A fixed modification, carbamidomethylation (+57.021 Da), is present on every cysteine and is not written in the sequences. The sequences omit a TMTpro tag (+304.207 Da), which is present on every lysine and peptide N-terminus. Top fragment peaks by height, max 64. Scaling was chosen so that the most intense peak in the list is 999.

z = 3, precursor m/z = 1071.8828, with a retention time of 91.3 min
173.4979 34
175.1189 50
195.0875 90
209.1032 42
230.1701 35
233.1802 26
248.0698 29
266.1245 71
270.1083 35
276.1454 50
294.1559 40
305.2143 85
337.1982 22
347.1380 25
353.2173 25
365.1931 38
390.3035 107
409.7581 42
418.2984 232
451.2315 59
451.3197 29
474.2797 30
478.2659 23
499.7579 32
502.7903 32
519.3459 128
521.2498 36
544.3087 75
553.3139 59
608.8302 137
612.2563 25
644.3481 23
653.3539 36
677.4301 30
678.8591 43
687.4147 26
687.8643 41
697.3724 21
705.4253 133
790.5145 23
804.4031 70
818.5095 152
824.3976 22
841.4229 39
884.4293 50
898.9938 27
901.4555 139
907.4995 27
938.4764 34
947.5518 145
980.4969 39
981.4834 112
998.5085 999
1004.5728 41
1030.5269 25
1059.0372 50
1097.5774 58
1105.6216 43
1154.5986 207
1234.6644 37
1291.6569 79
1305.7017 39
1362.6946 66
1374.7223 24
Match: ITWLEGTEASLSCVAHGVPPPSVSCVR, very high
Molecular formula: C134[13C]7H226N36[15N]2O43S2; Theoretical neutral mass: 3212.6283 Da; Precursor error: -0.5 ppm; Matched intensity: 79%; Protein: Intercellular adhesion molecule 5 (Icam5, D4A435); Position in protein: 502-528; Protein's organism: Rattus norvegicus; Observed mass: 3212.627 Da
Annotation: y1 = 175.1189, internal-HG = 195.0875, internal-AH = 209.1032, internal-SC = 248.0698, internal-AHG = 266.1245, internal-HGV = 294.1559, cleaved tag = 305.2143, internal-SCV = 347.1380, internal-VAHG = 365.1931, a1 = 390.3035, b1 = 418.2984, y8^2+ = 451.2315, internal-PPPSV = 478.2659, y9^2+ = 499.7579, b2 = 519.3459, y4 = 521.2498, a3 = 677.4301, b3-H2O = 687.4147, b3 = 705.4253, a4 = 790.5145, y7 = 804.4031, b4 = 818.5095, y8-NH3 = 884.4293, y8 = 901.4555, b5 = 947.5518, y9-H2O = 980.4969, y9-NH3 = 981.4834, y9 = 998.5085, b6 = 1004.5728, b16^2+ = 1030.5269, b17^2+ = 1059.0372, y10 = 1097.5774, b7 = 1105.6216, y11 = 1154.5986, b8 = 1234.6644, y12 = 1291.6569, b9 = 1305.7017, y13 = 1362.6946, b10-H2O = 1374.7223

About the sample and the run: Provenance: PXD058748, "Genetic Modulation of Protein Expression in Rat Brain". The biological material was derived from Rattus norvegicus. Recorded for this sample: material: whole brain. Protease for the digest: trypsin. Acquisition: HCD on Orbitrap Fusion.